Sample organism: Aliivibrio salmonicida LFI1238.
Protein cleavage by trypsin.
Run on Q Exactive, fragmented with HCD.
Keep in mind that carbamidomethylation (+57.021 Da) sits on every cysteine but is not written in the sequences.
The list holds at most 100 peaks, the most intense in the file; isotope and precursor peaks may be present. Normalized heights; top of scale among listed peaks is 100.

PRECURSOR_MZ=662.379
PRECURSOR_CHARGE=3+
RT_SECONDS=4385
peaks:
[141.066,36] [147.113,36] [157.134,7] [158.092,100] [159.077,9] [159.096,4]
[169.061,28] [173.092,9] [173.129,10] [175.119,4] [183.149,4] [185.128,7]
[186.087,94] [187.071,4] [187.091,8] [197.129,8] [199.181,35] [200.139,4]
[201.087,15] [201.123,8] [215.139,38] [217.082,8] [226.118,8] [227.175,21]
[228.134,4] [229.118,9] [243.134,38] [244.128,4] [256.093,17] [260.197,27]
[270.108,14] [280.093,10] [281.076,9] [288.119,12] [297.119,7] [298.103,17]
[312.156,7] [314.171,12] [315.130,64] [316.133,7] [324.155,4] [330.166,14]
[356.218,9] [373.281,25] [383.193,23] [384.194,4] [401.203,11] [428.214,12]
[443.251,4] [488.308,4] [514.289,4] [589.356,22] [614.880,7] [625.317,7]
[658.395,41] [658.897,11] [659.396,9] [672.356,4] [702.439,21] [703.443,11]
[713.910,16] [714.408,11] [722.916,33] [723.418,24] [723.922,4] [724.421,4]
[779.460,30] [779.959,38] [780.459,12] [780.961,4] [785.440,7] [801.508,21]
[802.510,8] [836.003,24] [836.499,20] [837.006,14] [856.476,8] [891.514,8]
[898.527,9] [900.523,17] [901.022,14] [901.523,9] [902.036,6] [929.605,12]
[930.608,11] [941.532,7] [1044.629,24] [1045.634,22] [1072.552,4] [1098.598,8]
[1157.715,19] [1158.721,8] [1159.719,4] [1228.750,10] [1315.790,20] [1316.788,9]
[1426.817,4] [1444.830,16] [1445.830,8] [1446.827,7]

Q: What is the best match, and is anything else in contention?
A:
#1 NAELIESAIDKVITDLLK (0.99)

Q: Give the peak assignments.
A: 141.07 int. SA-H2O, 147.11 y(1), 157.13 int. AI-CO, 158.09 a(2), 159.08 int. SA, 159.10 a(2)+i, 169.06 b(2)-NH3, 173.09 int. AE-CO, 185.13 int. AI, 186.09 b(2), 187.09 b(2)+i, 197.13 int. IT-H2O, 199.18 int. LI-CO, 201.09 int. AE, 201.12 int. ID-CO, 215.14 int. IT, 217.08 int. ES, 227.18 int. LI, 229.12 int. ID, 243.13 int. EL, 244.13 int. DK, 260.20 y(2), 270.11 int. ESA-H2O, 288.12 int. ESA, 297.12 b(3)-H2O, 298.10 b(3)-NH3, 312.16 int. IES-H2O, 314.17 int. AEL, 315.13 b(3), 316.13 b(3)+i, 330.17 int. IES, 356.22 int. ELI, 373.28 y(3), 401.20 int. IESA, 428.21 b(4), 443.25 int. LIES, 488.31 y(4), 589.36 y(5), 614.88 y(11)^2, 658.40 y(12)^2, 658.90 y(12)^2+i, 659.40 y(12)^2+2i, 702.44 y(6), 703.44 y(6)+i, 713.91 y(13)-H2O^2, 714.41 y(13)-H2O^2+i, 722.92 y(13)^2, 723.42 y(13)^2+i, 723.92 y(13)^2+2i, 724.42 y(13)^2+3i, 779.46 y(14)^2, 779.96 y(14)^2+i, 780.46 y(14)^2+2i, 780.96 y(14)^2+3i, 801.51 y(7), 802.51 y(7)+i, 836.00 y(15)^2, 836.50 y(15)^2+i, 837.01 y(15)^2+2i, 891.51 y(16)-H2O^2, 900.52 y(16)^2, 901.02 y(16)^2+i, 901.52 y(16)^2+2i, 929.61 y(8), 930.61 y(8)+i, 1044.63 y(9), 1045.63 y(9)+i, 1157.72 y(10), 1158.72 y(10)+i, 1159.72 y(10)+2i, 1228.75 y(11), 1315.79 y(12), 1316.79 y(12)+i, 1426.82 y(13)-H2O, 1444.83 y(13), 1445.83 y(13)+i, 1446.83 y(13)+2i

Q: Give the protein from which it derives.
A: Zn-dependent peptidase (VSAL_I2979, B6EGU7), residues 817 to 834.

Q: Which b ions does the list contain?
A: b2, b3 and b4.

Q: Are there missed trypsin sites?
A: 1; cleavage was missed after K11.

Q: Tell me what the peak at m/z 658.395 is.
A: For m/z 658.395, the assignment is y(12)^2: the last 12 residues (SAIDKVITDLLK), charge 2+.